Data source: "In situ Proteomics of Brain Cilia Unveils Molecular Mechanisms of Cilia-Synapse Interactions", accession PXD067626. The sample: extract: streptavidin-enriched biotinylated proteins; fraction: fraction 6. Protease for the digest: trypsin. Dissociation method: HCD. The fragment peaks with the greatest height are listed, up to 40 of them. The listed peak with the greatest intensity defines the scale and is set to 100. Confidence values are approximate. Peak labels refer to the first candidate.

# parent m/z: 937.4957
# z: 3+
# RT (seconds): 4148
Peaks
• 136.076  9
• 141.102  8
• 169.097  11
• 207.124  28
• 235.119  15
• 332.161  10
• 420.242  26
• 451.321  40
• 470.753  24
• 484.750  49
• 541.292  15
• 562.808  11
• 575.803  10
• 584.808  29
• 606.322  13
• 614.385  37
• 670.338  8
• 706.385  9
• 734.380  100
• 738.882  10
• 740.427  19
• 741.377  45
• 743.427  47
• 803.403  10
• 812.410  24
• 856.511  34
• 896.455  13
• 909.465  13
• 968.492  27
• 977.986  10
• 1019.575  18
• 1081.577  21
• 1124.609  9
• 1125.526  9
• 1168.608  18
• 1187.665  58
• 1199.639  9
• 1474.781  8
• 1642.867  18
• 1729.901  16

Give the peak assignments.
451.321 → y1 +K(tmtpro)
614.385 → y2 +Y
743.427 → y3 +E
856.511 → y4 +I
1019.575 → y5 +Y
1187.665 → y7 +PA
1474.781 → y10 +GTE
1642.867 → y12 +PA
1729.901 → y13 +S
420.242 → b1 +(tmtpro)-D
606.322 → b2 +W
734.380 → b3 +Q
968.492 → b5 +PH
484.750 → b5^2
1081.577 → b6 +I
541.292 → b6^2
1168.608 → b7 +S
584.808 → b7^2
812.410 → b12^2
896.455 → b14^2 +PA
977.986 → b15^2 +Y
575.803 → b7-H2O^2
738.882 → b11-H2O^2
803.403 → b12-H2O^2
706.385 → a3
141.102 → int PA-CO
169.097 → int PA
207.124 → int PH-CO
235.119 → int PH
332.161 → int PAY
136.076 → imm. Y

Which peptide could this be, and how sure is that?
  (tmtpro)-DWQPHISPAGTEPAYIEYK(tmtpro) (very high)

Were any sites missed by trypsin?
Missed sites: 0.